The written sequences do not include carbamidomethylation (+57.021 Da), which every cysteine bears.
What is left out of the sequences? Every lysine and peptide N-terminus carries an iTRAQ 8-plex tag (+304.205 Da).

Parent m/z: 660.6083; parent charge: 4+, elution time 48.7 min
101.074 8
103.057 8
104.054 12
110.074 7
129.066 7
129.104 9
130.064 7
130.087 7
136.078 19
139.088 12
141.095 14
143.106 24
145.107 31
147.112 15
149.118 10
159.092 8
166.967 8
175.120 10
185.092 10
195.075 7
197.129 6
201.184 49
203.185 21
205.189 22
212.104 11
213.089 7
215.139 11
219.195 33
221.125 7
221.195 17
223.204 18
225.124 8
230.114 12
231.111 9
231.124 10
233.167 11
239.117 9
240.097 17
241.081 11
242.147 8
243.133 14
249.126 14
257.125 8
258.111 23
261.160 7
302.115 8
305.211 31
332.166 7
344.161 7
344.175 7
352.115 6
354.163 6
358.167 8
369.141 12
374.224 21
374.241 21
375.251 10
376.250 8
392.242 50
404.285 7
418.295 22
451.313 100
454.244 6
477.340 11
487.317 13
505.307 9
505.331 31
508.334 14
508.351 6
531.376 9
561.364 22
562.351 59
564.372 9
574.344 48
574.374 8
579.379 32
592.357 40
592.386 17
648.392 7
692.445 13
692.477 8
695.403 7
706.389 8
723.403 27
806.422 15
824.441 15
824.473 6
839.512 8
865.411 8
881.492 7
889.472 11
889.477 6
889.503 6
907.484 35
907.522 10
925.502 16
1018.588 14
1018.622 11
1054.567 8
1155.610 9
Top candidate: SISMTTFTQQEIEFLQK - almost certain, 99%
Elemental formula: C104[13C]14H191N27[15N]2O36S; Precursor error: -3.7 ppm; Share of listed intensity explained: 38%; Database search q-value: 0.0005; Source protein: Arf-GAP domain-containing protein (AGFG1, A0ABI7Y1L6); Position in protein: 67-83; Organism: Felis catus; Precursor neutral mass: 2638.404 Da
Identified fragments: y1+ 451.313, y2-NH3+ 562.351, b1+ 392.242, b3-H2O+ 574.344, b3+ 592.357, b6-H2O+ 907.484, y2+ 579.379, b2+ 505.331, cleaved tag 305.211, b4+ 723.403, y2-H2O+ 561.364, b6+ 925.502, b5+ 824.441, b2-H2O+ 487.317, imm M 104.054, a2+ 477.340, a3+ 564.372, b8-H2O+ 1155.610, b7-H2O+ 1054.567, ISM internal 332.166, a4+ 695.403

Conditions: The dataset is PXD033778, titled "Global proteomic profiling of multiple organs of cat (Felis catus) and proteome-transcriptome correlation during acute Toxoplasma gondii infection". Sample from Felis catus. Conditions of this sample: time: 7 days post-infection. Enzymatic digestion was performed using trypsin. MS/MS acquired on TripleTOF 5600.